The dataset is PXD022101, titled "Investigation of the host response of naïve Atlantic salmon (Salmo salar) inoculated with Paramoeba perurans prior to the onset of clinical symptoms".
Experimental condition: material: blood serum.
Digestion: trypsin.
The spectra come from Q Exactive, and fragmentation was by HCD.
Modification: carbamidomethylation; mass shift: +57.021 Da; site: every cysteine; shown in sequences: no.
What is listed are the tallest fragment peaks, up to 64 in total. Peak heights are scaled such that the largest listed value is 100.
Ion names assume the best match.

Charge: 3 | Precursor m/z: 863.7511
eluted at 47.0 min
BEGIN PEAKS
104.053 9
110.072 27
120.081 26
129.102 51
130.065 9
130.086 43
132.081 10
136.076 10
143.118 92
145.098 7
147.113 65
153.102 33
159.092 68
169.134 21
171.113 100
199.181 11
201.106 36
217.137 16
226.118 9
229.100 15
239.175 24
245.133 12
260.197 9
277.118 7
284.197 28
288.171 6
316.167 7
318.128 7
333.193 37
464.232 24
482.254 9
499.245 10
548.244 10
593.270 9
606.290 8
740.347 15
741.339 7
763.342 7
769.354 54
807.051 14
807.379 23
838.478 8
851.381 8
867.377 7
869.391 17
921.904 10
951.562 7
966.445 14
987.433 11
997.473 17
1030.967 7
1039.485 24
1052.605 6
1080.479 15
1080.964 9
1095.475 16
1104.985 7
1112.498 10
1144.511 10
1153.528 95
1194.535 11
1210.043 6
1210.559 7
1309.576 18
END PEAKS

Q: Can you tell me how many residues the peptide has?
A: Residues: 21.

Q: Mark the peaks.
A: {"147.11": "y1", "333.19": "y2", "464.23": "y3", "593.27": "y4", "740.35": "y5", "869.39": "y6", "997.47": "y7", "499.25": "y7++", "1112.50": "y8", "606.29": "y9++", "1039.49": "y16++", "1104.99": "y17++", "1153.53": "y18++", "769.35": "y18+++", "807.05": "y19+++", "171.11": "b2", "284.20": "b3", "129.10": "y1-H2O", "130.09": "y1-NH3", "316.17": "y2-NH3", "851.38": "y6-H2O", "1095.48": "y8-NH3", "548.24": "y8-NH3++", "1194.54": "y9-NH3", "1030.97": "y16-NH3++", "1144.51": "y18-H2O++", "153.10": "b2-H2O", "143.12": "a2", "201.11": "int(PM-CO)", "229.10": "int(PM)", "277.12": "int(EF)", "318.13": "int(MW)", "482.25": "int(PMPR)", "104.05": "Imm-M", "120.08": "Imm-F", "159.09": "Imm-W", "807.38": "y19+++ iso1"}

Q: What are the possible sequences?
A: GLLPMPRPEEEEVDKEFEMWK, confident, 99%